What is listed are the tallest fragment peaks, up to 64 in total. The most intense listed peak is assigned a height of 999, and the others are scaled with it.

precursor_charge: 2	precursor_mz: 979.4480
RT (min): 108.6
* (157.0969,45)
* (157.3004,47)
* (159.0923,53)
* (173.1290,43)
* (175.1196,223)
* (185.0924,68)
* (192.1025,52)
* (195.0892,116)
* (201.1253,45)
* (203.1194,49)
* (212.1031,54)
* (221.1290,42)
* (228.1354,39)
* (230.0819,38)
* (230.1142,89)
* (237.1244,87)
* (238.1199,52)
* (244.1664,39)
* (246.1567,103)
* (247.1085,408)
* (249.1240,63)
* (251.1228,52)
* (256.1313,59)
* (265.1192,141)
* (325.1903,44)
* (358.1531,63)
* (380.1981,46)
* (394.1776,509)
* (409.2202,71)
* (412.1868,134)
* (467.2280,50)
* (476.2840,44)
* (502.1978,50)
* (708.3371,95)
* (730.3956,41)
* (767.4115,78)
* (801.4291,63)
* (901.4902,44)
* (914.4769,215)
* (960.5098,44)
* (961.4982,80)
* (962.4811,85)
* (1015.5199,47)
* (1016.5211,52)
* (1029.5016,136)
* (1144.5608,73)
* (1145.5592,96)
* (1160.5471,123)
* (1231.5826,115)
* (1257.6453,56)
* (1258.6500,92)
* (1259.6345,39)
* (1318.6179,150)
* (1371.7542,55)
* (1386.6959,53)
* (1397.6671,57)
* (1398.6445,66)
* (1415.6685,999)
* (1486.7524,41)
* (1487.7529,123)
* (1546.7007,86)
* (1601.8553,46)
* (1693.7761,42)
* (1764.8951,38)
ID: YTFMPSAMDFYQTSLR, probability 99%
Molecular formula: C89H128N20O26S2; Calculated mass: 1956.8750 Da; Error: +3.3 ppm; Matched intensity: 68%; Bond coverage: 11 of 15; Measured neutral mass: 1956.881 Da; Order not fixed by the main ion series: Y1-T2, Y11-Q12, T13-L15
What each peak is:
- internal PS-CO, 157.0969
- internal SL-CO, 173.1290
- y1, 175.1196
- internal PS, 185.0924
- internal SL, 201.1253
- internal QT-H2O, 212.1031
- internal TF-CO, 221.1290
- internal QT, 230.1142
- a2, 237.1244
- internal PSA-H2O, 238.1199
- b2-H2O, 247.1085
- internal TF, 249.1240
- internal PSA, 256.1313
- b2, 265.1192
- b3-H2O, 394.1776
- b3, 412.1868
- y4, 476.2840
- internal PSAMD, 502.1978
- y12(2+), 708.3371
- y6, 767.4115
- y7, 914.4769
- y8, 1029.5016
- y9, 1160.5471
- y10, 1231.5826
- y11, 1318.6179
- y12-H2O, 1397.6671
- y12-NH3, 1398.6445
- y12, 1415.6685
- y13, 1546.7007
- y14, 1693.7761

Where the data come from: Organism of origin: Bombyx mori. Recorded for this sample: material: whole animal; time: pupa, day 3 post-pupation; stage: pupa. Digestion of the proteins employed trypsin. Instrument: Orbitrap Exploris 480; fragmentation: HCD.